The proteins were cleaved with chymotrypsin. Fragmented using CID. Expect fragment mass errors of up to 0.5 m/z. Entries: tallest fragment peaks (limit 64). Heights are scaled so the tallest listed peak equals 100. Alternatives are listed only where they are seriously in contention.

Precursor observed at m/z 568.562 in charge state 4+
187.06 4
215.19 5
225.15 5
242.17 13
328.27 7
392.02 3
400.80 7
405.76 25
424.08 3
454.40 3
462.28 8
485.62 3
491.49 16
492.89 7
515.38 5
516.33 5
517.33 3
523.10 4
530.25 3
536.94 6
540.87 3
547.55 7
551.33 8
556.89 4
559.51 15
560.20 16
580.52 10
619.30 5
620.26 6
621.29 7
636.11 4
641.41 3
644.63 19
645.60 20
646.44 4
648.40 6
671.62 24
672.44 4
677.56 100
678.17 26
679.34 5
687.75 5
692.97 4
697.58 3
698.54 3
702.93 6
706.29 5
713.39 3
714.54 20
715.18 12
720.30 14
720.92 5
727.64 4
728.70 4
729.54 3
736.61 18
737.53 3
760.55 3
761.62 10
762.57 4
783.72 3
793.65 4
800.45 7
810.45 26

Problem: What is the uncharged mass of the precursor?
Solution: The calculation (m/z − 1.00728) × 4 returns 2270.219 Da.

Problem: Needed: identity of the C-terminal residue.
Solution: Leucine or isoleucine, L/I.

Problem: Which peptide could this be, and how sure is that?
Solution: {"IQSLKDDPSQSTNVLGEAKKL": "99%"}

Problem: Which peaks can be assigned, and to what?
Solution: 677.56 [y19^3], 671.62 [b19^3 or y19-H2O^3], 645.60 [y6], 644.63 [y12^2], 736.61 [y14^2], 491.49 [y14^3], 720.30 [y20^3], 242.17 [b2], 580.52 [y11^2], 800.45 [b7], 646.44 [y6 isotope]

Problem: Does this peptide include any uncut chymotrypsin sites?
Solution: The number of missed sites is 2: after L4 and L15.

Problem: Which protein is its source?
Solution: Immunoglobulin G-binding protein A (spa, P38507, Staphylococcus aureus), residues 126 to 146.